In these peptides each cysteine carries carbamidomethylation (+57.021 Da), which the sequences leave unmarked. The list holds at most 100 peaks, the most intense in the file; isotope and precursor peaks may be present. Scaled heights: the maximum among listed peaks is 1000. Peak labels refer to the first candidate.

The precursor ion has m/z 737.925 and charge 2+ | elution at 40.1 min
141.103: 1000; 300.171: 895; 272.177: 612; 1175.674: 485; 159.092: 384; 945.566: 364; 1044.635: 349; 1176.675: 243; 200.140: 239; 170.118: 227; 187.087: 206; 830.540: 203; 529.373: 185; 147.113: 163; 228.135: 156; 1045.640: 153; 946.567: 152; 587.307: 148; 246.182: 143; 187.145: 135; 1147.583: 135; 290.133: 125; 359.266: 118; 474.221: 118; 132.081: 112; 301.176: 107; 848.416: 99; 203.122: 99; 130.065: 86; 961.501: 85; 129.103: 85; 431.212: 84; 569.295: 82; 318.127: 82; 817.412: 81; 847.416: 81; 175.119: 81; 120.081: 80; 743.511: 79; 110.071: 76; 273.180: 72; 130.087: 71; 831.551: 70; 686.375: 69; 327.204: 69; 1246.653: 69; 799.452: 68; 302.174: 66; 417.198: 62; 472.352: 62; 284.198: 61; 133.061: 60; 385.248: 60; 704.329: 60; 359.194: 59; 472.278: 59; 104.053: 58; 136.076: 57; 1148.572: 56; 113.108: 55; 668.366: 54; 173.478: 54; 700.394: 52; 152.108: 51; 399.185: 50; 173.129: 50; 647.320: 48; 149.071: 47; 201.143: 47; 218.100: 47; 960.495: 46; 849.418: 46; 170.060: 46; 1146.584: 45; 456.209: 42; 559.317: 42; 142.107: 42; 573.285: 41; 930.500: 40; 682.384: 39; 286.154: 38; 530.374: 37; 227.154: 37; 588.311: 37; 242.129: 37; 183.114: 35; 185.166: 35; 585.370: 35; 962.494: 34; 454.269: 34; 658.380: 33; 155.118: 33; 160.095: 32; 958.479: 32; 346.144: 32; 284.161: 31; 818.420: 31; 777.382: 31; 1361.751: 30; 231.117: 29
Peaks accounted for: imm M = 104.05, y1-H2O = 129.10, y1-NH3 = 130.09, y1 = 147.11, imm W = 159.09, imm W iso1 = 160.10, int(MV-CO) = 203.12, int(MV) = 231.12, y2 = 246.18, a2 = 272.18, a2 iso1 = 273.18, int(SK[+86.0368]-H2O) = 284.16, int(GLI) = 284.20, int(WM-CO) = 290.13, b2 = 300.17, b2 iso1 = 301.18, int(SK[+86.0368]) = 302.17, int(WM) = 318.13, int(MVD) = 346.14, int(SK[+86.0368]G) = 359.19, y3 = 359.27, int(K[+86.0368]GL) = 385.25, int(WMV) = 417.20, b3 = 431.21, int(SK[+86.0368]GL) = 472.28, y4 = 472.35, int(DSK[+86.0368]G) = 474.22, y5 = 529.37, y5 iso1 = 530.37, y6 = 743.51, y7 = 830.54, y7 iso1 = 831.55, y8 = 945.57, y8 iso1 = 946.57, y9 = 1044.64, y9 iso1 = 1045.64, y10 = 1175.67, y10 iso1 = 1176.68, y11 = 1361.75
Peptide call: IWMVDSK[+86.0368]GLIVK
Confidence in the match: 90%
Lower-ranked matches: none found
Formula: C69H115N15O18S
Monoisotopic mass: 1473.8265 Da
Share of listed intensity explained: 55%
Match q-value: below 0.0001
Organism: Mus musculus
Observed mass: 1473.835 Da
Residues whose order the peaks leave open: none

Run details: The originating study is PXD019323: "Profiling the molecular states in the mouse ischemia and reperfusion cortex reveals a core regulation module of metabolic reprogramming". The sample is from Mus musculus. The digesting enzyme was trypsin. The instrument was Q Exactive Plus, and the fragmentation method was HCD.